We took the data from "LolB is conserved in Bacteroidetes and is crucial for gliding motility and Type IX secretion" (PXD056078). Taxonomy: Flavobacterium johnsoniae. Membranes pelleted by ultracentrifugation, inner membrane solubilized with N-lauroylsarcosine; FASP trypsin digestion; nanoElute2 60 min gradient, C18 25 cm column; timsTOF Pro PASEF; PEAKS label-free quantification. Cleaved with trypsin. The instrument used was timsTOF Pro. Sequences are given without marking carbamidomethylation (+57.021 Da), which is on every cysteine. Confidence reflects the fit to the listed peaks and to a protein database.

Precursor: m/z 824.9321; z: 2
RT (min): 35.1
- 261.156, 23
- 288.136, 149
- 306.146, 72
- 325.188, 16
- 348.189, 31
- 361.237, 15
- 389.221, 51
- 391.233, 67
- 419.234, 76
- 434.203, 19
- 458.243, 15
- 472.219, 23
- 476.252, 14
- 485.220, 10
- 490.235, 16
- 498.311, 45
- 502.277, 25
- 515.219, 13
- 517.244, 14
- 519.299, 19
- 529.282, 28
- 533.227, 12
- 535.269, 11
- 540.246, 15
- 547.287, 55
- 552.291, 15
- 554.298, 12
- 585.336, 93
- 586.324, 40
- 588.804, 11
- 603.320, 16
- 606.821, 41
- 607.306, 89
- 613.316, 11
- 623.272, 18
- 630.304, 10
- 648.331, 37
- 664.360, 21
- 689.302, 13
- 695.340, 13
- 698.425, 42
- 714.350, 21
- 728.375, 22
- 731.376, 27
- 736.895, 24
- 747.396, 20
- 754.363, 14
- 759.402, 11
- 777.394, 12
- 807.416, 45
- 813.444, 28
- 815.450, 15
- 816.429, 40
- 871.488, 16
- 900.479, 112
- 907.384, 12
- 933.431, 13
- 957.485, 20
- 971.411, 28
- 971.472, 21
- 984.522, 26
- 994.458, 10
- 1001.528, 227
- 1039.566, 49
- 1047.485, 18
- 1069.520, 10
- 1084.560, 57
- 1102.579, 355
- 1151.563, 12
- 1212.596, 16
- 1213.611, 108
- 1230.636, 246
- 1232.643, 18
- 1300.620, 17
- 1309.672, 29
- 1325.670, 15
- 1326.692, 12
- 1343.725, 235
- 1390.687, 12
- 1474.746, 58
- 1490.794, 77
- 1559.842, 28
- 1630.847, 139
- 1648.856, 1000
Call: ASFLQTTSDISHTIK [99%]
Modifications: none
Chemical formula: C72H117N19O25
Monoisotopic mass: 1647.8468 Da
Error: +1.7 ppm
Share of listed intensity explained: 75%
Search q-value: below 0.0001
Species: Flavobacterium johnsoniae
Neutral mass: 1647.850 Da
Residues whose order the peaks leave open: A1-S2, H12-T13, I14-K15
Fragment matches:
| m/z | ion |
|---|---|
| 498.311 | y4 |
| 585.336 | y5 |
| 698.425 | y6 |
| 813.444 | y7 |
| 900.479 | y8 |
| 1001.528 | y9 |
| 1102.579 | y10 |
| 1230.636 | y11 |
| 1343.725 | y12 |
| 1490.794 | y13 |
| 306.146 | b3 |
| 419.234 | b4 |
| 547.287 | b5 |
| 648.331 | b6 |
| 1151.563 | b11 |
| 695.340 | b13++ |
| 1084.560 | y10-H2O |
| 1213.611 | y11-NH3 |
| 606.821 | y11-H2O++ |
| 607.306 | y11-NH3++ |
| 1326.692 | y12-NH3 |
| 736.895 | y13-H2O++ |
| 288.136 | b3-H2O |
| 529.282 | b5-H2O |
| 731.376 | b7-H2O |
| 933.431 | b9-H2O |
| 1047.485 | b10-NH3 |
| 391.233 | a4 |
| 816.429 | p-NH3++ |
| 1648.856 | p |
| 389.221 | int FLQ |
| 476.252 | int SFLQ |